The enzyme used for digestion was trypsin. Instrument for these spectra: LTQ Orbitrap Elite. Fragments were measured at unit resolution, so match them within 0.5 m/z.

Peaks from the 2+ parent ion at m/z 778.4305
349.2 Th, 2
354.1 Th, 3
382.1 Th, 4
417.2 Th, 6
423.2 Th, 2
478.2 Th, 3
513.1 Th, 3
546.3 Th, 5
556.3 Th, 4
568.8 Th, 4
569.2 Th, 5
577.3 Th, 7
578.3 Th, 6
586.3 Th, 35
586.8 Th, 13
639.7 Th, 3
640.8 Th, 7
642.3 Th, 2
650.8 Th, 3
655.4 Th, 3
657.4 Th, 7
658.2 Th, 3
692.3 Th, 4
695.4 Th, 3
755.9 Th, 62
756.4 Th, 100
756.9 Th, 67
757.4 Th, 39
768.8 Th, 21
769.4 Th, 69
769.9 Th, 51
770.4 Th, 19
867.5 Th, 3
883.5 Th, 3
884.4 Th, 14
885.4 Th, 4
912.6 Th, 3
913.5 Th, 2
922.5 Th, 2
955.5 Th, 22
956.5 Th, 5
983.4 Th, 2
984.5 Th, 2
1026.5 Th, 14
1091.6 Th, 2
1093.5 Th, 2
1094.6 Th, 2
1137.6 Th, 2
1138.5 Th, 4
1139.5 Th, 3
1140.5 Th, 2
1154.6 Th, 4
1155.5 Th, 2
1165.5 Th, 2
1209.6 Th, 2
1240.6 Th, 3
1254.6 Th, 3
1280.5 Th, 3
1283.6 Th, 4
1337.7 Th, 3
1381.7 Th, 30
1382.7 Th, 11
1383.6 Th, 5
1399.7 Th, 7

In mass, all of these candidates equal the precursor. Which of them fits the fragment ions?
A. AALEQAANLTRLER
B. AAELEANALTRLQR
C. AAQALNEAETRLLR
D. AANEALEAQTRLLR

The answer is A. In terms of matched b and y ions, the counts are 9 for A, 6 for B, 6 for C and 7 for D.

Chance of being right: 99%
Matched peaks: {"y3": 417.2, "b5": 513.1, "y10 2+": 586.3, "b7": 655.4, "y5-NH3": 657.4, "y5-NH3 iso1": 658.2, "parent-H2O 2+": 769.9, "y7-H2O": 883.5, "y7-NH3": 884.4, "y7-NH3 iso1": 885.4, "y8-NH3 or a10": 955.5, "b10": 983.4, "y9-NH3": 1026.5, "y10-NH3": 1154.6, "y10-NH3 iso1": 1155.5, "y11-NH3": 1283.6, "b13": 1381.7, "b13 iso1": 1382.7}